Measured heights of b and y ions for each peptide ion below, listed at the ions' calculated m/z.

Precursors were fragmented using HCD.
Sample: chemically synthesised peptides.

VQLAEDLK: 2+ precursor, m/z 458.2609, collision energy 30
#1 147.113 ... 16 <y1>
#2 228.134 ... 49 <b2>
#3 260.197 ... 33 <y2>
#4 288.155 ... 1 <y5^2>
#5 341.218 ... 5 <b3>
#6 375.224 ... 13 <y3>
#7 504.266 ... 12 <y4>
#8 575.304 ... 38 <y5>
#9 656.325 ... 1 <b6>
#10 688.388 ... 100 <y6>
#11 816.446 ... 13 <y7>

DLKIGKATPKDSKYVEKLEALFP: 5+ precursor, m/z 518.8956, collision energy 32
#1 116.071 ... 100 <y1>
#2 229.118 ... 11 <b2>
#3 263.139 ... 7 <y2>
#4 357.213 ... 3 <b3>
#5 461.605 ... 2 <b13^3>
#6 470.297 ... 7 <b4>
#7 515.959 ... 2 <b14^3>
#8 526.827 ... 2 <b10^2>
#9 527.319 ... 2 <b5>
#10 548.982 ... 2 <b15^3>
#11 584.340 ... 6 <b11^2>
#12 634.695 ... 4 <b17^3>
#13 655.414 ... 1 <b6>
#14 672.389 ... 5 <b18^3>
#15 689.387 ... 1 <y6>
#16 691.904 ... 3 <b13^2>
#17 715.404 ... 5 <b19^3>
#18 739.083 ... 13 <b20^3>
#19 773.435 ... 8 <b14^2>
#20 776.777 ... 7 <b21^3>
#21 788.118 ... 2 <y21^3>
#22 822.970 ... 2 <b15^2>
#23 827.499 ... 2 <b8>
#24 887.491 ... 3 <b16^2>
#25 951.538 ... 2 <b17^2>

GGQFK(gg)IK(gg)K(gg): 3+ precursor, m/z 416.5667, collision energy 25
#1 115.050 ... 42 <b2>
#2 243.109 ... 30 <b3>
#3 252.150 ... 8 <y2^2>
#4 261.156 ... 39 <y1>
#5 308.692 ... 9 <y3^2>
#6 316.661 ... 8 <b5^2>
#7 373.203 ... 5 <b6^2>
#8 429.761 ... 21 <y4^2>
#9 494.272 ... 6 <b7^2>
#10 503.294 ... 100 <y2>
#11 567.325 ... 50 <y6^2>
#12 595.836 ... 10 <y7^2>
#13 616.378 ... 23 <y3>
#14 632.315 ... 28 <b5>
#15 745.399 ... 13 <b6>
#16 858.516 ... 2 <y4>
#17 987.537 ... 2 <b7>

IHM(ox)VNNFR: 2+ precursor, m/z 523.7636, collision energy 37
#1 175.119 ... 24 <y1>
#2 251.150 ... 97 <b2>
#3 322.187 ... 8 <y2>
#4 398.186 ... 11 <b3>
#5 436.230 ... 3 <y3>
#6 467.222 ... 59 <y7^2>
#7 550.273 ... 27 <y4>
#8 649.342 ... 100 <y5>
#9 796.377 ... 54 <y6>

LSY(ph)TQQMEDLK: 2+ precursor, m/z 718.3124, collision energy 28
#1 147.113 ... 32 <y1>
#2 201.123 ... 38 <b2>
#3 260.197 ... 51 <y2>
#4 375.224 ... 26 <y3>
#5 444.153 ... 29 <b3>
#6 504.266 ... 36 <y4>
#7 545.201 ... 25 <b4>
#8 635.307 ... 60 <y5>
#9 661.770 ... 52 <y10^2>
#10 673.259 ... 7 <b5>
#11 763.365 ... 55 <y6>
#12 801.318 ... 15 <b6>
#13 891.424 ... 43 <y7>
#14 992.472 ... 100 <y8>
#15 1176.428 ... 17 <b9>
#16 1235.501 ... 77 <y9>
#17 1322.533 ... 51 <y10>

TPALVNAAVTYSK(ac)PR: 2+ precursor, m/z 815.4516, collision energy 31
#1 199.108 ... 16 <b2>
#2 270.145 ... 56 <b3>
#3 272.172 ... 10 <y2>
#4 383.229 ... 41 <b4>
#5 442.277 ... 4 <y3>
#6 482.297 ... 15 <b5>
#7 529.309 ... 9 <y4>
#8 596.340 ... 6 <b6>
#9 667.377 ... 8 <b7>
#10 692.373 ... 11 <y5>
#11 738.414 ... 4 <b8>
#12 764.928 ... 4 <y14^2>
#13 793.420 ... 38 <y6>
#14 837.483 ... 1 <b9>
#15 892.489 ... 37 <y7>
#16 963.526 ... 56 <y8>
#17 1034.563 ... 35 <y9>
#18 1148.606 ... 100 <y10>
#19 1247.674 ... 60 <y11>
#20 1360.758 ... 16 <y12>
#21 1431.795 ... 11 <y13>